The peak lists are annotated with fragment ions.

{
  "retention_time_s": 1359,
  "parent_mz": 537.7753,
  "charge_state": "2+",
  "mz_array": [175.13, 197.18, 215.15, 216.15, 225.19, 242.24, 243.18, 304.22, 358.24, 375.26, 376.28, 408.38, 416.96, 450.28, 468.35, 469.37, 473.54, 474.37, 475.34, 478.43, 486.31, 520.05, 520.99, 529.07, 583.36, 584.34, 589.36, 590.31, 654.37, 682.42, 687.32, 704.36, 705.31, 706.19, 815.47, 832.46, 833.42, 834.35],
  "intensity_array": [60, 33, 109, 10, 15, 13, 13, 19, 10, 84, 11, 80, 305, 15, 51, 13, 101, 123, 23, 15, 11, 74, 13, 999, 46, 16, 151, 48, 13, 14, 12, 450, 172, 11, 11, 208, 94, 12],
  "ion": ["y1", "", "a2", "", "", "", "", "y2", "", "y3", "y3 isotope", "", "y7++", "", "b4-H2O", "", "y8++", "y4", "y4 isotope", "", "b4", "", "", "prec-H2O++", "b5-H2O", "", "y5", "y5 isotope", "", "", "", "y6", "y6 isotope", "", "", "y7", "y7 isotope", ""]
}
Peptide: ELKDDVAER
Match confidence: firm
Next best: n/a
Modifications: none; Theoretical neutral mass: 1073.5353 Da; Measured neutral mass: 1073.536 Da

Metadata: Conditions of this sample: organism: enrichment culture (Acetobacterium wieringae and Comamonas sp.); material: cells; medium: H2/bicarbonate minimal medium; treatment: no isoprene; time: 10 days. Peptides were produced with trypsin as the protease. Mass spectrometer Orbitrap Fusion Lumos, fragmentation HCD. The fragment scans are low resolution (about ±0.5 m/z).